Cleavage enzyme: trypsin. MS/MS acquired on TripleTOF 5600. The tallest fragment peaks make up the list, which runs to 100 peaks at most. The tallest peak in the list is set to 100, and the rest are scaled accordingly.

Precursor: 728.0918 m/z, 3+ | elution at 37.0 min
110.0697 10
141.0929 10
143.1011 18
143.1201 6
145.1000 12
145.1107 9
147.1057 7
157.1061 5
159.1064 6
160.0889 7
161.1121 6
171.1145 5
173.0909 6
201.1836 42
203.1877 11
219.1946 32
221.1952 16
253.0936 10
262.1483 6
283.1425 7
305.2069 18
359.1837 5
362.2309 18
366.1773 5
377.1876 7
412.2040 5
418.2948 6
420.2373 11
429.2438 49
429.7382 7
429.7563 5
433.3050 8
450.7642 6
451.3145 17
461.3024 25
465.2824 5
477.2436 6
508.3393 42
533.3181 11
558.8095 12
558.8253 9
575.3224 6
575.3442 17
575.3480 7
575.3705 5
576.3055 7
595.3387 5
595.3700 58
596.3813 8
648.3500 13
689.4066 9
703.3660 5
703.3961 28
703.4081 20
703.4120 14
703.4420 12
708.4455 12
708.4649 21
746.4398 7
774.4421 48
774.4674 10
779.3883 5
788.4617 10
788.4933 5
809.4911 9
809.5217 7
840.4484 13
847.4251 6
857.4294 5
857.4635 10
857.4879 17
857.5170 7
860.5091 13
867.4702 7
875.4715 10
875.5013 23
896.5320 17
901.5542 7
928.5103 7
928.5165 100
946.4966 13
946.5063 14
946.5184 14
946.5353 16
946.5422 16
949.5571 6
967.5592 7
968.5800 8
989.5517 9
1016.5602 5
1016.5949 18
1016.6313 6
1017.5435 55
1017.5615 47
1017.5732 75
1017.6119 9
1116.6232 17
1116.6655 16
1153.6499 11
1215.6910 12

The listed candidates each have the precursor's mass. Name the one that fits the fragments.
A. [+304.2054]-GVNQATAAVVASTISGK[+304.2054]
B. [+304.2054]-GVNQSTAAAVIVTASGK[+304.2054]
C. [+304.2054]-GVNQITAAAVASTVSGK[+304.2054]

Which one? A, [+304.2054]-GVNQATAAVVASTISGK[+304.2054].

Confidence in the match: very strong
Annotation: 362.23 (b1); 433.31 (a2); 451.31 (y1); 461.30 (b2); 508.34 (y2); 575.34 (b3); 595.37 (y3); 703.41 (b4); 708.46 (y4); 746.44 (a5); 774.44 (b5); 809.49 (y5); 857.49 (b6-H2O); 875.50 (b6); 896.53 (y6); 928.52 (b7-H2O); 946.52 (b7); 949.56 (y7-H2O); 967.56 (y7); 1017.56 (b8); 1116.62 (b9); 1215.69 (b10)